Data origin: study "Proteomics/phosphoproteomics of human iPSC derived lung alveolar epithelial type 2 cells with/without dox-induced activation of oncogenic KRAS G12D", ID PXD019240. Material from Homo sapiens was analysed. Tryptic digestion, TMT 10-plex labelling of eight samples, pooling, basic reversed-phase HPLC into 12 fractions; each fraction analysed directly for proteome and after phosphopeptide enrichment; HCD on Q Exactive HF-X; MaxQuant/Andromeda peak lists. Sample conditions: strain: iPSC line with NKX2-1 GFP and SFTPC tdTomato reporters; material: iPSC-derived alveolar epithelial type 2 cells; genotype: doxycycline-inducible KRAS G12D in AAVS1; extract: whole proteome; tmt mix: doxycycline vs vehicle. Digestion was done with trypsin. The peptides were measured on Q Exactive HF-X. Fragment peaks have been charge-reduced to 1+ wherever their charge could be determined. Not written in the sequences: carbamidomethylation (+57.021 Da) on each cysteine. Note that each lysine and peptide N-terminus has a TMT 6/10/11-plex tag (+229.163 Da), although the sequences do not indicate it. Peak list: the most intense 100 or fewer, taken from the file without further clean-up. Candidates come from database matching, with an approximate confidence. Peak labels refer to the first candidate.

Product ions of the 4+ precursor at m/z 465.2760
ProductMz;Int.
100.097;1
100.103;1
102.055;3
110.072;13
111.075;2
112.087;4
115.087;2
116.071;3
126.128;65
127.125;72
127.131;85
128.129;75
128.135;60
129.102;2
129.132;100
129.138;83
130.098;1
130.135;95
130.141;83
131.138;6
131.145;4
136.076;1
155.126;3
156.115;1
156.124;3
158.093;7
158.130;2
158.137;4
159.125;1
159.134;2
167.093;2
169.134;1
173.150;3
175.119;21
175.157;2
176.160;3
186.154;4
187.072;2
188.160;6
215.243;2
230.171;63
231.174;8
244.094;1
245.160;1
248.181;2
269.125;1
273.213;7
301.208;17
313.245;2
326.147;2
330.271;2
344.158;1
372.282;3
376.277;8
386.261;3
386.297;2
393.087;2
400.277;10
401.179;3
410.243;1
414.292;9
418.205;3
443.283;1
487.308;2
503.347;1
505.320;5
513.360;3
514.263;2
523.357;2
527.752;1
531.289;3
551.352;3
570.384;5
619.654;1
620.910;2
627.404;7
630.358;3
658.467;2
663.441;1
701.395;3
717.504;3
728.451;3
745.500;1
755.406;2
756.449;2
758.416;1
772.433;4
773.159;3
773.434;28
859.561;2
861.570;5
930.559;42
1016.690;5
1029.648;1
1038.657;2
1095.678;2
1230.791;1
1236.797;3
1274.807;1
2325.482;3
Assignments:
376.277 → y1 +K
505.320 → y2 +E
301.208 → b1 +A
414.292 → b2 +I
551.352 → b3 +H
487.308 → y2-H2O
273.213 → a1
386.297 → a2
523.357 → a3
102.055 → imm. E
110.072 → imm. H
230.171 → cleaved tag
126.128 → reporter ion
127.125 → reporter ion
127.131 → reporter ion
128.129 → reporter ion
128.135 → reporter ion
129.132 → reporter ion
129.138 → reporter ion
130.135 → reporter ion
130.141 → reporter ion
131.138 → reporter ion
131.145 → reporter ion
111.075 → imm. H isotope
231.174 → cleaved tag isotope
Proposed sequence: AIHKEGCVEK
Posterior probability: 99%
Modified residues: only the fixed ones | Error: -0.1 ppm | Explained intensity: 76% | Bonds covered: 5 of 9 | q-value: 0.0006